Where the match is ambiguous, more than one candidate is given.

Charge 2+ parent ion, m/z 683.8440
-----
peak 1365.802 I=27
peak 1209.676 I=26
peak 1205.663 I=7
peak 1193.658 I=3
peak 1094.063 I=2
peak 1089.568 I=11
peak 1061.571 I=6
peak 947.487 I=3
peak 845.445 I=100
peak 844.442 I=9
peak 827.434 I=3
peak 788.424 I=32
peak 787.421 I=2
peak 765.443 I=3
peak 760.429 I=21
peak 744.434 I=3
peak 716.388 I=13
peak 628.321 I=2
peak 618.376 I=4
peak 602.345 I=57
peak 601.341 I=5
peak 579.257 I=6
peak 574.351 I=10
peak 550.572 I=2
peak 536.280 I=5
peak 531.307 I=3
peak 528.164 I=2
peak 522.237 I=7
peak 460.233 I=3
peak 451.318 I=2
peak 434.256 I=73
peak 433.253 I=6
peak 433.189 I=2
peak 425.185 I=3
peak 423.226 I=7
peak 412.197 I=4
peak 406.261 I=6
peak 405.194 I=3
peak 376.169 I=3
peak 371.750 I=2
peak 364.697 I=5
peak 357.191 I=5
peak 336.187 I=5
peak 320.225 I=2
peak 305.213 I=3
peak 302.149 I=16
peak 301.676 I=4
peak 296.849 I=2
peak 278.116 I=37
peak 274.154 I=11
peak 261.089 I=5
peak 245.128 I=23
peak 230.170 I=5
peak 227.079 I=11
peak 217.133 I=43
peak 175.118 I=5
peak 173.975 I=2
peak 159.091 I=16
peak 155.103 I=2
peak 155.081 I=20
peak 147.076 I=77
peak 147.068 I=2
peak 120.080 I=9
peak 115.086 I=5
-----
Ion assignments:
y1	147.076
y2	278.116
y3	425.185
y4	522.237
y5	579.257
b1	434.256
b2	531.307
b3	602.345
b4	788.424
b5	845.445
b7	1089.568
y2-17	261.089
b5-18	827.434
a1	406.261
a3	574.351
a4	760.429
a7	1061.571
int GP	155.081
int PF-28	217.133
int PF	245.128
int GPF	302.149
int PFM	376.169
int PAWG	412.197
int GPFM	433.189
imm. F	120.080
imm. W	159.091
intact tag	305.213
Proposed peptide: [TMTpro]-EPAWGPFMQ, 0.99
PTMs: a TMTpro tag on the N-terminus
Elemental formula: C58[13C]7H92N12[15N]2O16S
Calculated mass: 1365.6712 Da
Mass error: +1.6 ppm
Share of listed intensity explained: 74%
Precursor neutral mass: 1365.673 Da

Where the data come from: The proteins had been digested by trypsin. The instrument in this experiment was Orbitrap Exploris 480. The peak lists were processed by MaxQuant, which moves fragments of known charge to their 1+ m/z.